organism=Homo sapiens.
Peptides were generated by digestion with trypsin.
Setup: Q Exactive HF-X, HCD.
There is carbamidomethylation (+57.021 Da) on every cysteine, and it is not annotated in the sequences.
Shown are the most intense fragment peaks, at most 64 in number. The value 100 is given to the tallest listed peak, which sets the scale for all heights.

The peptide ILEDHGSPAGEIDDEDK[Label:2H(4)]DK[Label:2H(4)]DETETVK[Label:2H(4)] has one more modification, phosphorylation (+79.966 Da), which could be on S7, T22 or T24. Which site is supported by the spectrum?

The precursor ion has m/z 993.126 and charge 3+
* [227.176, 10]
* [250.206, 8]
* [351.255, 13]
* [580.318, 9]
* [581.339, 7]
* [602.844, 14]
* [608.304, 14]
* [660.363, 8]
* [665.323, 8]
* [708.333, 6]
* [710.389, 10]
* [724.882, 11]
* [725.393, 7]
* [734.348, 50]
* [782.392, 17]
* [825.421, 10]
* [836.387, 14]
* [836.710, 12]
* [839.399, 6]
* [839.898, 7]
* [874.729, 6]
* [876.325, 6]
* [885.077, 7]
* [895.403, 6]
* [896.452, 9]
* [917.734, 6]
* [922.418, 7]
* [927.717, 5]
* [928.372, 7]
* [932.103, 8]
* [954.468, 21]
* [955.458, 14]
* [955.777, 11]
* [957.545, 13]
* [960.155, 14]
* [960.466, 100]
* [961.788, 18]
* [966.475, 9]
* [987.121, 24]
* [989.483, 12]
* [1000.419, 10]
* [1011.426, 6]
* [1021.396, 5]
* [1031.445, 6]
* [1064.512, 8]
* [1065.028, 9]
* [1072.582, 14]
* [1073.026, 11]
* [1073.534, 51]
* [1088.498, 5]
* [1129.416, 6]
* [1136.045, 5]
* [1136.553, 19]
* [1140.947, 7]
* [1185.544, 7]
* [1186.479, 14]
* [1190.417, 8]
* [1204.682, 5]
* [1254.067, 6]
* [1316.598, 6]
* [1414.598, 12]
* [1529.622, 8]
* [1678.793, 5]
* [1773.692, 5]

The modified site is S7, giving ILEDHGS[Phospho]PAGEIDDEDK[Label:2H(4)]DK[Label:2H(4)]DETETVK[Label:2H(4)]. S7 fits y10++ at 602.844, y13++ at 782.392 and y19++ at 1073.534; the alternative, T22, fails to. Evidence: y10++ at 602.844, y13++ at 782.392 and y19++ at 1073.534. Fits S7. Does not fit T24.

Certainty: confident, 99%
Fragment annotation: [(227.18, "b2"), (250.21, "y2"), (351.26, "y3"), (581.34, "y5"), (602.84, "y10++"), (608.30, "b5"), (660.36, "y11++"), (665.32, "b6"), (710.39, "y6"), (724.88, "y12++"), (734.35, "b7-H3PO4"), (782.39, "y13++"), (825.42, "y7"), (839.90, "y14++"), (874.73, "y23+++"), (896.45, "y15++"), (917.73, "y24+++"), (957.55, "y8"), (960.47, "prec-H3PO4+++"), (987.12, "prec-H2O+++"), (989.48, "y17++"), (1000.42, "b9"), (1064.51, "y19-H2O++"), (1065.03, "y19-NH3++"), (1073.53, "y19++"), (1088.50, "b11-H3PO4"), (1136.55, "y21-H3PO4++"), (1185.54, "y21++"), (1186.48, "b11"), (1204.68, "y10"), (1254.07, "y22++"), (1316.60, "b13-H3PO4"), (1414.60, "b13"), (1529.62, "b14"), (1678.79, "y14"), (1773.69, "b16")]